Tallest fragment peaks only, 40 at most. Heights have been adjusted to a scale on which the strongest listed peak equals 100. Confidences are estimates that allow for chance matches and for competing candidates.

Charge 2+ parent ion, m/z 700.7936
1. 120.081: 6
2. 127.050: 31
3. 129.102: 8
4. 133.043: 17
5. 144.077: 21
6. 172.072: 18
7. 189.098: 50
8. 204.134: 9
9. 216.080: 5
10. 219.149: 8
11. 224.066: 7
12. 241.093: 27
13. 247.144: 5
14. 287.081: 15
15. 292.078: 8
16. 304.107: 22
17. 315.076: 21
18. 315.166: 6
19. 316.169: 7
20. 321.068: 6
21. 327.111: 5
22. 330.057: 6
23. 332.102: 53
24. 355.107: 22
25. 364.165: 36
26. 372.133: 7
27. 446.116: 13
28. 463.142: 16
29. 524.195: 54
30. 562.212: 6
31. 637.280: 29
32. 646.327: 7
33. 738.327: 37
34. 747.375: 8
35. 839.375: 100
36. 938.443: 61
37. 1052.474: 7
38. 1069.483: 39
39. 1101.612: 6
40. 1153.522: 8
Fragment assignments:
129.102 → y1-H2O
133.043 → imm(C(cam))
144.077 → a1
172.072 → b1
204.134 → y2
292.078 → C[Carbamidomethyl]M internal
304.107 → a2
315.076 → b2-NH3
321.068 → C[Carbamidomethyl]C[Carbamidomethyl] internal
332.102 → b2
364.165 → y3
446.116 → b3-NH3
463.142 → b3
524.195 → y4
562.212 → b4
637.280 → y5
738.327 → y6
839.375 → y7
938.443 → y8
1069.483 → y9
Peptide candidates: {"[Carbamidomethyl]-NC[Carbamidomethyl]MVTTLC[Carbamidomethyl]C[Carbamidomethyl]GK": 0.80, "anything else": 0.20}

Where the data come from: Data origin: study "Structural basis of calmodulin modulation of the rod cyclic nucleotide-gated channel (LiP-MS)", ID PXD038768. The origin of the sample is Bos taurus. Sample conditions: material: rod outer segment membranes. Proteolysis was carried out with trypsin. The measurements used Orbitrap Exploris 480 as the mass spectrometer and HCD for fragmentation.